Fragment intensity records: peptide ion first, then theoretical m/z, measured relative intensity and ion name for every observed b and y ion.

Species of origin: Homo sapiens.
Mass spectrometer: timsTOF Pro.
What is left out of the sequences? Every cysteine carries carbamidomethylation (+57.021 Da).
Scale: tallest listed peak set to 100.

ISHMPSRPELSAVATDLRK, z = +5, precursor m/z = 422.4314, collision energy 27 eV
303.214   66 = y2
327.157   54 = b6^2
338.182   22 = b3
405.208   56 = b7^2
416.298   54 = y3
518.256   54 = b9^2
531.325   100 = y4
537.319   28 = y10^2
566.276   6 = b5
574.798   52 = b10^2
618.314   25 = b11^2
632.373   52 = y5
703.410   50 = y6
802.478   34 = y7
1035.504   17 = b9
1299.727   6 = y12

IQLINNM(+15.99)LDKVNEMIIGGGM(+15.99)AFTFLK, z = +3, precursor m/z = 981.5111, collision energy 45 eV
242.150   80 = b2
355.234   100 = b3
407.265   72 = y3
468.318   38 = b4
579.305   85 = y11^2
582.361   60 = b5
655.381   21 = y5
696.404   12 = b6
836.923   21 = b14^2
873.454   33 = y7
893.466   21 = b15^2
930.475   11 = y8
936.492   36 = y17^2
987.497   25 = y9
1044.518   67 = y10
1144.576   63 = b21^2
1157.602   50 = y11
1238.108   10 = y22^2
1270.686   46 = y12
1294.650   35 = y23^2
1342.168   41 = b24^2
1351.192   48 = y24^2

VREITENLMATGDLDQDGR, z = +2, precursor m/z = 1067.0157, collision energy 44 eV
232.140   61 = y2
475.226   67 = y4
590.253   54 = y5
703.337   28 = y6
728.394   65 = b6
842.437   13 = b7
875.385   28 = y8
1047.470   100 = y10

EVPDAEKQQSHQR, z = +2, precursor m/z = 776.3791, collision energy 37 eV
303.178   48 = y2
440.236   53 = y3
441.198   24 = b4
512.235   12 = b5
527.268   100 = y4
641.278   27 = b6
655.327   91 = y5
769.373   72 = b7
783.386   69 = y6
911.481   99 = y7
1025.490   38 = b9
1040.523   49 = y8
1111.560   56 = y9
1226.587   56 = y10
1323.640   60 = y11

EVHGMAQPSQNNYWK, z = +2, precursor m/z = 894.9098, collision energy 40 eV
333.192   30 = y2
366.177   36 = b3
423.199   68 = b4
496.255   100 = y3
554.239   60 = b5
610.298   72 = y4
625.276   65 = b6
753.335   32 = b7
850.388   47 = b8
852.400   53 = y6
937.420   25 = b9
1036.485   83 = y8
1065.478   33 = b10
1164.543   68 = y9
1235.580   28 = y10
1293.564   26 = b12

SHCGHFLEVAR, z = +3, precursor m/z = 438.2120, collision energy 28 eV
225.098   11 = b2
246.156   32 = y2
290.108   21 = b5^2
294.179   20 = y5^2
345.224   76 = y3
385.129   57 = b3
420.185   15 = b7^2
436.243   22 = y7^2
442.150   19 = b4
464.754   25 = y8^2
474.267   79 = y4
534.240   13 = b9^2
544.769   34 = y9^2
579.209   36 = b5
587.351   100 = y5
726.278   9 = b6
734.420   60 = y6
839.362   11 = b7
871.478   17 = y7
928.500   24 = y8
1088.531   4 = y9

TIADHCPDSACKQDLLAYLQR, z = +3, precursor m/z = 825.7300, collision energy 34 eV
303.178   11 = y2
401.203   83 = b4
416.262   72 = y3
499.206   51 = b9^2
538.262   60 = b5
579.325   59 = y4
614.740   39 = b11^2
624.359   24 = y10^2
650.362   58 = y5
698.293   58 = b6
704.374   51 = y11^2
739.893   89 = y12^2
742.816   83 = b13^2
763.446   56 = y6
783.409   42 = y13^2
800.330   72 = b14^2
856.872   54 = b15^2
876.530   28 = y7
889.449   59 = y15^2
910.372   61 = b8
913.414   79 = b16^2
948.933   90 = b17^2
969.464   52 = y16^2
991.557   39 = y8
997.404   59 = b9
1037.994   51 = y17^2
1068.442   37 = b10
1095.507   43 = y18^2
1119.616   48 = y9
1131.026   100 = y19^2
1228.472   14 = b11
1247.711   63 = y10
1356.567   23 = b12

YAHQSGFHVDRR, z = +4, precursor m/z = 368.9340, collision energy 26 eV
273.161   100 = y4^2
331.220   54 = y2
341.691   69 = y5^2
372.167   45 = b3
415.225   76 = y6^2
443.736   48 = y7^2
446.247   27 = y3
487.252   22 = y8^2
514.241   64 = b9^2
551.281   43 = y9^2
587.257   39 = b5
644.279   25 = b6

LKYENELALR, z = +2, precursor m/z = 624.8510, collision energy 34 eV
242.186   24 = b2
359.240   51 = y3
405.250   34 = b3
472.324   27 = y4
534.292   55 = b4
715.410   30 = y6
844.452   100 = y7
1007.516   84 = y8

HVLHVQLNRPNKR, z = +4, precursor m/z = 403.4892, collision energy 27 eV
237.135   43 = b2
244.142   49 = b4^2
303.214   37 = y2
335.709   36 = y5^2
350.219   89 = b3
357.706   44 = b6^2
392.730   66 = y6^2
417.257   38 = y3
449.272   99 = y7^2
487.278   23 = b4
513.302   44 = y8^2
514.310   100 = y4
562.836   44 = y9^2
586.346   15 = b5
631.365   71 = y10^2
687.907   36 = y11^2

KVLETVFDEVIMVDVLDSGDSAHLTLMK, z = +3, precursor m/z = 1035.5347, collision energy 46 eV
341.255   60 = b3
391.237   60 = y3
450.752   79 = y8^2
470.297   64 = b4
492.285   86 = y4
508.266   58 = y9^2
531.279   31 = b9^2
536.776   76 = y10^2
571.345   14 = b5
580.292   28 = y11^2
580.814   35 = b10^2
605.369   15 = y5
637.356   32 = b11^2
670.413   56 = b6
694.348   83 = y13^2
702.876   13 = b12^2
742.428   68 = y6
743.882   32 = y14^2
752.410   100 = b13^2
801.396   60 = y15^2
809.923   17 = b14^2
813.465   13 = y7
817.482   38 = b7
850.930   14 = y16^2
859.458   33 = b15^2
900.497   14 = y8
916.000   46 = b16^2
916.450   69 = y17^2
932.509   60 = b8
972.992   53 = y18^2
973.513   45 = b17^2
1015.524   13 = y9
1061.551   14 = b9
1072.546   50 = y10
1144.561   46 = y21^2
1159.578   29 = y11
1160.620   53 = b10
1218.095   42 = y22^2
1250.617   65 = b23^2
1273.704   14 = b11
1274.604   62 = y12
1307.159   78 = b24^2
1387.689   13 = y13
1404.744   26 = b12
1414.225   67 = b26^2
1479.746   50 = b27^2
1486.757   31 = y14
1488.751   63 = y27^2
1601.784   14 = y15

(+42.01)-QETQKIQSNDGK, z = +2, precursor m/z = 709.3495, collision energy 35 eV
401.167   65 = b3
657.320   67 = b5
761.379   44 = y7
889.474   43 = y8
898.463   59 = b7
1017.532   100 = y9

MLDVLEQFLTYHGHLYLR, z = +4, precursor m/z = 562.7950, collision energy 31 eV
360.159   21 = b3
448.248   100 = y7^2
451.266   19 = y3
459.227   22 = b4
529.780   57 = y8^2
564.350   24 = y4
572.311   55 = b5
701.354   50 = b6
701.409   56 = y5
758.431   30 = y6
774.410   29 = y12^2
1058.553   32 = y8
1159.601   47 = y9

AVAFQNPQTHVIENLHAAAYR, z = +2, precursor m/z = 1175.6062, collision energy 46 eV
409.219   42 = y3
480.257   35 = y4
517.277   26 = b5
551.294   58 = y5
631.320   100 = b6
688.353   73 = y6
1094.538   14 = b10
1256.675   55 = y11